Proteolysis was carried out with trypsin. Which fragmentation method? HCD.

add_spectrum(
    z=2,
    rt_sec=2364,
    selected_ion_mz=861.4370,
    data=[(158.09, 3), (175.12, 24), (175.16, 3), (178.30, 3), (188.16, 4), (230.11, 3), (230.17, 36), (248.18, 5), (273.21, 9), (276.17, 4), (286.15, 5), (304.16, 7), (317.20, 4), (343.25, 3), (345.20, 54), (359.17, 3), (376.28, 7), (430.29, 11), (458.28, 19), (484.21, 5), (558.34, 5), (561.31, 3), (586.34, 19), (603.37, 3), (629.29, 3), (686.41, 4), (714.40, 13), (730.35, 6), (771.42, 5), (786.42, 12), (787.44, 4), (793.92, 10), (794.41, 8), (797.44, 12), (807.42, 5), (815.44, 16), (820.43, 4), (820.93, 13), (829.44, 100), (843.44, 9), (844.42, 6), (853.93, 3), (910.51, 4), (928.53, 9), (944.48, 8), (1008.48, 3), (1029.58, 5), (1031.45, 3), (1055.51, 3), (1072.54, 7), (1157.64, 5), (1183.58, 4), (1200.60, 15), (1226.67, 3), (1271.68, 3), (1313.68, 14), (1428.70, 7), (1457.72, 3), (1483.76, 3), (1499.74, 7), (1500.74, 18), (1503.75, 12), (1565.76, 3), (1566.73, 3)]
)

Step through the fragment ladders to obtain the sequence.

The precursor ion (m/z 861.4370, charge 2+) has a neutral mass of 1720.859 Da.

y series | from C-terminus | start H2O + H+ (19.018):
y1 175.12: +156.10 = R
y2 304.16: +129.04 = E
y? 1008.48: +704.32 = a gap, left open
Step from the last y ion to MH+: 713.39 = a gap, left open

Stepping through the b ions from the N-terminus, beginning from a proton (1.007):
b1 345.20: +344.19 = D with the terminal +229.16
b2 458.28: +113.08 = L/I
b3 586.34: +128.06 = Q
b4 714.40: +128.06 = Q
b5 815.44: +101.04 = T
b6 928.53: +113.09 = L/I
b7 1029.58: +101.05 = T
b8 1157.64: +128.06 = Q
b9 1271.68: +114.04 = N
Subtract the last b ion from the whole peptide (MH+, less water): 432.18 = a gap, left open

Given the precursor mass, the b ion at 1271.68 and the y ion at 304.16 break bonds that are 147.03 apart: M(+15.99)

Result: [TMT6plex]-DIQQTLTQNM[Oxidation]ER, 1720.862 Da (calculated). The mass differences alone cannot distinguish L from I.

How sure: 99%
Ion assignments: p-CH4SO 2+ (829.44), b1 (345.20), intact tag (230.17), y1 (175.12), b3 (586.34), b2 (458.28), b5 (815.44), y10-CH4SO (1200.60), y11-CH4SO (1313.68), b4 (714.40), b5-H2O (797.44), a2 (430.29), b6 (928.53), y7-CH4SO (843.44), y8-CH4SO (944.48), y2 (304.16), y9-CH4SO (1072.54), y6-CH4SO (730.35), b8 (1157.64), a3 (558.34), y2-H2O (286.15), b7 (1029.58), b6-H2O (910.51), a4 (686.41), a1 (317.20), y1-NH3 (158.09), b11-CH4SO (1483.76), b9 (1271.68), y8 (1008.48)